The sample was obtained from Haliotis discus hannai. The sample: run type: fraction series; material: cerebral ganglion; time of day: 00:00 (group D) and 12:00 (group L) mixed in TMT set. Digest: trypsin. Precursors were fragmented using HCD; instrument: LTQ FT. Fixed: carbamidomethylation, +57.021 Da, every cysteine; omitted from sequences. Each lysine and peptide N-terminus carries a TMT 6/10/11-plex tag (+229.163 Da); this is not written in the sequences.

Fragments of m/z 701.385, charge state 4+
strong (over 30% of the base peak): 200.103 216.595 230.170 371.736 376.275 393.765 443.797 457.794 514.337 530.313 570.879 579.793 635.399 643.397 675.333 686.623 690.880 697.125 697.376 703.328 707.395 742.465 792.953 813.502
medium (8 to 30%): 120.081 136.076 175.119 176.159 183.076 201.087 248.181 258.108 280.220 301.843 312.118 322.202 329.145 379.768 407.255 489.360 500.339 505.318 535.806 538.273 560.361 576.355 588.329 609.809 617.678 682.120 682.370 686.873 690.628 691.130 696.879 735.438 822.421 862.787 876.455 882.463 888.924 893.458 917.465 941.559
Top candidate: KAQQLIEEADH[+15.9949]RADM[+15.9949]AEK
How sure: 35%
Other contenders: something else - 65%
Peak labels: 376.275 y1, 505.318 y2, 576.355 y3, 609.809 y8++, 393.765 b3++, 457.794 b4++, 514.337 b5++, 570.879 b6++, 635.399 b7++, 735.438 b9++, 792.953 b10++, 696.879 p-H2O++++, 697.125 p-NH3++++, 230.170 tag ion, 697.376 p-NH3++++ M+1